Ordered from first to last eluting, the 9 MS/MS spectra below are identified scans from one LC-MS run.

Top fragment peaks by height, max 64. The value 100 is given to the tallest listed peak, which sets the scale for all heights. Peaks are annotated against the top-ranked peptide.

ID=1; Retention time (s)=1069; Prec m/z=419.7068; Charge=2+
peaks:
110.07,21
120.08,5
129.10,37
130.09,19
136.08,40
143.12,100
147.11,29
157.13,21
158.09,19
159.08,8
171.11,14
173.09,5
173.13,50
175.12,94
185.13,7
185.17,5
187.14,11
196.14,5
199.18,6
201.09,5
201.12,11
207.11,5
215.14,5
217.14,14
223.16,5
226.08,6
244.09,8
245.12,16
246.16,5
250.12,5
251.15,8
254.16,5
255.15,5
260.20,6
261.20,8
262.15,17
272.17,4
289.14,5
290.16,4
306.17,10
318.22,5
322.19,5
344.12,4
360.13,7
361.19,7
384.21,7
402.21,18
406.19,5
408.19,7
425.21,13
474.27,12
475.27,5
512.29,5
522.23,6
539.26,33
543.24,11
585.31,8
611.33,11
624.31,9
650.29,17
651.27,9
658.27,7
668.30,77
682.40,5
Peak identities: imm(Y) at 136.08, a2 at 143.12, y1-NH3 at 158.09, b2 at 171.11, y1 at 175.12, internal-EN-H2O at 226.08, internal-EN at 244.09, y2-NH3 at 245.12, y2 at 262.15, y3-NH3 at 408.19, y3 at 425.21, y4-NH3 at 522.23, y4 at 539.26, y5-H2O at 650.29, y5-NH3 at 651.27, y5 at 668.30
First choice: GIENYSR - strong
Order not fixed by the main ion series: G1-I2

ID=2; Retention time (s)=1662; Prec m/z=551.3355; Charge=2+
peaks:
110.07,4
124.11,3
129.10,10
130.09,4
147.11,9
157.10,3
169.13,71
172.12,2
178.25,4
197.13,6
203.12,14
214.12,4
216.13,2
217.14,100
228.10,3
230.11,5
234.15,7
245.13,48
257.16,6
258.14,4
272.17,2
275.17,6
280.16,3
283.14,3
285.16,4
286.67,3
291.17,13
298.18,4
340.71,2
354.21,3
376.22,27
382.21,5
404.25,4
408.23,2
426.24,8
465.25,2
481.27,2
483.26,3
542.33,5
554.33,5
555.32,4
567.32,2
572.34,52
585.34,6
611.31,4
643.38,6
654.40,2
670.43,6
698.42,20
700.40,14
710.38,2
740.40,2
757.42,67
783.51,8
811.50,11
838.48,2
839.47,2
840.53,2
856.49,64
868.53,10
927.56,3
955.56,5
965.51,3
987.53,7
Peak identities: y1-H2O at 129.10, y1-NH3 at 130.09, y1 at 147.11, y2-H2O at 216.13, y2 at 234.15, y3 at 291.17, b6-H2O++ at 340.71, y4 at 404.25, parent-H2O++ at 542.33, b5-H2O at 567.32, b5 at 585.34, a6 at 670.43, b6 at 698.42, a7 at 783.51, b7 at 811.50, a8 at 840.53, b8 at 868.53, a9 at 927.56, b9 at 955.56
First choice: REVVTLIGSK - strong
Order not fixed by the main ion series: R1-T5
Likely interfering peptide: IMVGGAPVTQK [z=2] - b2 at 245.13, y2 at 275.17, y3 at 376.22, y5 at 572.34, y6 at 643.38, y7 at 700.40, y8 at 757.42, y9 at 856.49, y10 at 987.53

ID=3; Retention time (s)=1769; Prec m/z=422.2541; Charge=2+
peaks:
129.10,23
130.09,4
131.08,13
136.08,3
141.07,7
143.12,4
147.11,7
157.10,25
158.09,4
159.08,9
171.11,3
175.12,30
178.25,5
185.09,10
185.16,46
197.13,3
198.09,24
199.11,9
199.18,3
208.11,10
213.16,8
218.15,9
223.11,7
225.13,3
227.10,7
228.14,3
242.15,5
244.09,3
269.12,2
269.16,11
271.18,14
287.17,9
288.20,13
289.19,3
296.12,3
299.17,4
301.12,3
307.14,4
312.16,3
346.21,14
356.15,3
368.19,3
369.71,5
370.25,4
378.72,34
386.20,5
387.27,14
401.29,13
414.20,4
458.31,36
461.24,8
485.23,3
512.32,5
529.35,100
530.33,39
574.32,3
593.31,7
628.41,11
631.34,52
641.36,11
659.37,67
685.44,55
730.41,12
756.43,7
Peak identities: a2 at 131.08, b2-H2O at 141.07, y1-NH3 at 158.09, b2 at 159.08, y1 at 175.12, b3-H2O at 198.09, internal-GVA at 228.14, internal-VAA at 242.15, y2-NH3 at 271.18, y2 at 288.20, internal-GVAA at 299.17, b5-H2O at 368.19, y3-NH3 at 370.25, b5 at 386.20, y3 at 387.27, y4 at 458.31, y5-NH3 at 512.32, y5 at 529.35, y6 at 628.41, y7 at 685.44
First choice: GTGVAAVLR - strong
Organism: Moorella thermoacetica; Order not fixed by the main ion series: G1-T2
Likely interfering peptide: LVGLDGAAK [z=2] - y1 at 147.11, b2 at 213.16, y2 at 218.15, y3 at 289.19, y4 at 346.21, y5 at 461.24, y6 at 574.32, y7 at 631.34, y8 at 730.41

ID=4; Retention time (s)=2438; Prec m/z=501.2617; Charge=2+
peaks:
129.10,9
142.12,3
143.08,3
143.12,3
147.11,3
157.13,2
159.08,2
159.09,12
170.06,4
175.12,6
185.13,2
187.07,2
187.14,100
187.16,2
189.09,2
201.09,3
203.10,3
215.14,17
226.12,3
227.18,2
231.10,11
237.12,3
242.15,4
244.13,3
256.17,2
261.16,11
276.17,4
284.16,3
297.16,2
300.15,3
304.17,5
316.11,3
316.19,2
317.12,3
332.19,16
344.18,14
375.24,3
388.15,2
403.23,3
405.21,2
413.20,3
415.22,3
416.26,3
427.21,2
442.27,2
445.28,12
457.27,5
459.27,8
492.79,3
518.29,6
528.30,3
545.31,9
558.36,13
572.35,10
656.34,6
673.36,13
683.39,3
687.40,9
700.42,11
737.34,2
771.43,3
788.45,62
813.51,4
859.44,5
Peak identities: b2 at 143.08, imm(W) at 159.09, y1 at 175.12, y3 at 416.26, y4 at 545.31, y5-NH3 at 656.34, y5 at 673.36, y6 at 859.44
First choice: AAWQELQR - strong
Order not fixed by the main ion series: L6-Q7
Likely interfering peptide: TITEIIANK [z=2] - y1 at 147.11, b2 at 215.14, y2 at 261.16, b3 at 316.19, y3 at 332.19, y4 at 445.28, y5 at 558.36, y6 at 687.40, y7 at 788.45

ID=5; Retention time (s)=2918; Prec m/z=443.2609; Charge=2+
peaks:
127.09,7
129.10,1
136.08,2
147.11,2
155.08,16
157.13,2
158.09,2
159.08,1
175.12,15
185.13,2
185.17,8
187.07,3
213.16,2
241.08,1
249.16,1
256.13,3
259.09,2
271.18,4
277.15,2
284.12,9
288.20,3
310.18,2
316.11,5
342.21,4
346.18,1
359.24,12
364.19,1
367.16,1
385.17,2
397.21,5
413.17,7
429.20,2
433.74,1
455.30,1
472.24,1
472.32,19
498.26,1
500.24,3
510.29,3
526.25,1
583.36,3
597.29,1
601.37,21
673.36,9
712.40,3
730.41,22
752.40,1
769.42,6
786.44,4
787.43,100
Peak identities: y1-H2O at 129.10, imm(Y) at 136.08, y1 at 147.11, a2 at 185.17, b2 at 213.16, y2 at 310.18, y3 at 397.21, y4 at 510.29, y5 at 673.36, y6-NH3 at 769.42, y6 at 786.44
First choice: VLYLSYK - strong
Order not fixed by the main ion series: none

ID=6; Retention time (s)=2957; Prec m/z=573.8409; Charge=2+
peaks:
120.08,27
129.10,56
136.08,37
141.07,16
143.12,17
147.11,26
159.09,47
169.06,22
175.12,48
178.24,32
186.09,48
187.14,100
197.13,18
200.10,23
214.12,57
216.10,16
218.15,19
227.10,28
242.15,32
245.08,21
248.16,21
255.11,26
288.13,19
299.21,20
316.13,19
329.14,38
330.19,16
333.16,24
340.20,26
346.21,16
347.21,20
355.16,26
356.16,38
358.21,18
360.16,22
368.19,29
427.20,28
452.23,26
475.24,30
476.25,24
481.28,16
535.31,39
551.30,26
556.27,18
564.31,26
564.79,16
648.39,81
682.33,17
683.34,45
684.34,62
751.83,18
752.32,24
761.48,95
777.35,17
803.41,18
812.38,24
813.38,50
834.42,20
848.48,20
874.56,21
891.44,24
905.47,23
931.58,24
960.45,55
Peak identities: y1-H2O at 129.10, y1 at 147.11, b3 at 216.10, y2 at 248.16, b4-H2O at 255.11, b5-H2O at 368.19, y5 at 535.31, y6 at 648.39, y7 at 761.48, y8 at 874.56, y9 at 931.58
First choice: GGTGLIITSVTK - very strong
Order not fixed by the main ion series: G1-T3, T8-V10

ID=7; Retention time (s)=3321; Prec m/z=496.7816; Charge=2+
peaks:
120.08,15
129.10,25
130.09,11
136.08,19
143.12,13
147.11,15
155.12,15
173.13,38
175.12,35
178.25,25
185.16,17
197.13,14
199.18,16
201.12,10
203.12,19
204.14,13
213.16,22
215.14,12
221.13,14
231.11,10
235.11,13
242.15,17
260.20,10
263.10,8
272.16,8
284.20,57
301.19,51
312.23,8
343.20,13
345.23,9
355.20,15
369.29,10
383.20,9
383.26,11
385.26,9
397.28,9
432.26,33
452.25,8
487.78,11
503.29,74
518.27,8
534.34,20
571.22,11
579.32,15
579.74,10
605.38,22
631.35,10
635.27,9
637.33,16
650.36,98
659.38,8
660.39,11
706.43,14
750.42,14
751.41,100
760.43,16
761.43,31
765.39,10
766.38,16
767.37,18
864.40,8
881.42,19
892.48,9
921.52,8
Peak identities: imm(F) at 120.08, y1 at 175.12, b3 at 242.15, b4 at 343.20, y3 at 345.23, y4 at 432.26, y9-H2O++ at 452.25, parent-H2O++ at 487.78, y5 at 503.29, y6 at 650.36, y7 at 751.41, y9 at 921.52
First choice: AGLTFASGLR - very strong
Order not fixed by the main ion series: G2-L3, G8-L9

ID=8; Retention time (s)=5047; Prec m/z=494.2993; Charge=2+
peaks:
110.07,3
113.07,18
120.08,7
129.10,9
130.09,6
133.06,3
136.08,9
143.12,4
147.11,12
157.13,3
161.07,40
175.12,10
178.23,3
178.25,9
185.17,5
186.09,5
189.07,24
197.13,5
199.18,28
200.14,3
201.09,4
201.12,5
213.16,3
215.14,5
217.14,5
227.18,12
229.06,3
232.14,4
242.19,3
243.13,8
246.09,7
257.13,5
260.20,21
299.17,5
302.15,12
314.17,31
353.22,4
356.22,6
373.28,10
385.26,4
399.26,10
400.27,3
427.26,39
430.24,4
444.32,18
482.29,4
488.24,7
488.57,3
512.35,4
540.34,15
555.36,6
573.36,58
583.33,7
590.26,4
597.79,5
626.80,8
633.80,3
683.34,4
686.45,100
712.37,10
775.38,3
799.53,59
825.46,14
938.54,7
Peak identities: y1-H2O at 129.10, y1-NH3 at 130.09, y1 at 147.11, a2 at 161.07, b2 at 189.07, internal-II-CO at 199.18, internal-EA at 201.09, internal-IE-CO at 215.14, internal-II at 227.18, y2-H2O at 242.19, internal-IE at 243.13, y2 at 260.20, b3 at 302.15, internal-IEA at 314.17, internal-IIE at 356.22, y3 at 373.28, y7++ at 400.27, internal-IIEA at 427.26, y4 at 444.32, y5 at 573.36, y6 at 686.45, y7 at 799.53
First choice: GMIIEAILK - very strong
Order not fixed by the main ion series: G1-M2
Likely interfering peptide: MNLGQILETHLGR [z=3] - y1 at 175.12, y2 at 232.14, b2 at 246.09, y4 at 482.29, y5 at 583.33, y6 at 712.37, y7 at 825.46, y8 at 938.54

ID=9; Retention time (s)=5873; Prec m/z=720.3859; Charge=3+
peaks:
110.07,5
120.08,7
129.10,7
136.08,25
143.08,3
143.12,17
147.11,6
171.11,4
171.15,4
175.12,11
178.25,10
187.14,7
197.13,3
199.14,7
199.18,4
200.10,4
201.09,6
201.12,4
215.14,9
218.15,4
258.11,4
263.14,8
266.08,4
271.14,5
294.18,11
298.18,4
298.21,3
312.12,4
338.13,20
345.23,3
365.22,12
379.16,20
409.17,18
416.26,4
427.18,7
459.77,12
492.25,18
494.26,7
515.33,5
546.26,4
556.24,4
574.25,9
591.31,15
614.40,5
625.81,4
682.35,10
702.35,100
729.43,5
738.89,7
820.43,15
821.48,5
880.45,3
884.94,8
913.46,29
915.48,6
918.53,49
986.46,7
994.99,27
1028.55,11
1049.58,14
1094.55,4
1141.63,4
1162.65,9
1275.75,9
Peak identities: imm(H) at 110.07, b2 at 143.08, y1 at 175.12, b3 at 271.14, y4++ at 294.18, y7++ at 459.77, y6 at 821.48, y7 at 918.53, y8 at 1049.58, y9 at 1162.65, y10 at 1275.75
First choice: AAQEAGADGILLMPPHIWLR - strong
Organism: Moorella thermoacetica; Order not fixed by the main ion series: E4-I10, P15-H16, I17-L19

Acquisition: Sample from Moorella thermoacetica ATCC 39073. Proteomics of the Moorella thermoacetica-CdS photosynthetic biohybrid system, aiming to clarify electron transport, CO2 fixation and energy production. Conditions of this sample: strain: ATCC 39073. The proteins were cleaved with trypsin. Setup: Orbitrap Fusion Lumos, HCD.